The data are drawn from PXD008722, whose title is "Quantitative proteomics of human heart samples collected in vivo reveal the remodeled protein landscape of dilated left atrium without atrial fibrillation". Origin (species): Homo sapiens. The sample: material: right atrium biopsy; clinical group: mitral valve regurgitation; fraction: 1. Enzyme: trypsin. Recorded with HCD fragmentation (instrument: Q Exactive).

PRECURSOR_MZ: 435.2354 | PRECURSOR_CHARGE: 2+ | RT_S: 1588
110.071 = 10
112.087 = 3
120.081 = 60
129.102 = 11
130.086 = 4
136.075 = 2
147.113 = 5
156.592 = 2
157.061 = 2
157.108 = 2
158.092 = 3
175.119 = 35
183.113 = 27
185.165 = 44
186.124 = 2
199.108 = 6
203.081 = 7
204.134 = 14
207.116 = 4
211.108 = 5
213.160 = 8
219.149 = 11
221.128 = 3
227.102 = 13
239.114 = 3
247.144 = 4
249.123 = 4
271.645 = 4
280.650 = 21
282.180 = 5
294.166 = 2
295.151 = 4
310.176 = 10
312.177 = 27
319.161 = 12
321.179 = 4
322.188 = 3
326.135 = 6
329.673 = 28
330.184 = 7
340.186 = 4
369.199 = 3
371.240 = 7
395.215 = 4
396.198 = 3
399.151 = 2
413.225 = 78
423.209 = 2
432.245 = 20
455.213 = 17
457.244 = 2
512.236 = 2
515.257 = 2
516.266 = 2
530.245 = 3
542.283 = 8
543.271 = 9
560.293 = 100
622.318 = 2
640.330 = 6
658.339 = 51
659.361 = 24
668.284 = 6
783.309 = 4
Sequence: [-17.0265]-QVVFTHR
Est. probability: 99%
Close rivals: none
Mods: cyclisation to pyroglutamate on the N-terminus
Intensity explained: 61%
Protein: Tenascin-X (TNXB, P22105)
Species: Homo sapiens
Observed mass: 868.456 Da
Identified fragments: imm H = 110.071, imm R-NH3 = 112.087, imm F = 120.081, y1-H2O = 157.108, y1-NH3 = 158.092, y1 = 175.119, a2 = 183.113, b2 = 211.108, int VF-CO = 219.149, int FT-CO = 221.128, int TH = 239.114, int VF = 247.144, int FT = 249.123, y4-H2O++ = 271.645, y4++ = 280.650, a3 = 282.180, y2-H2O = 294.166, y2-NH3 = 295.151, b3 = 310.176, y2 = 312.177, y5-H2O++ = 321.179, y5++ = 330.184, y3-H2O = 395.215, y3-NH3 = 396.198, y3 = 413.225, b4 = 457.244, y4-H2O = 542.283, y4-NH3 = 543.271, y4 = 560.293, y5 = 659.361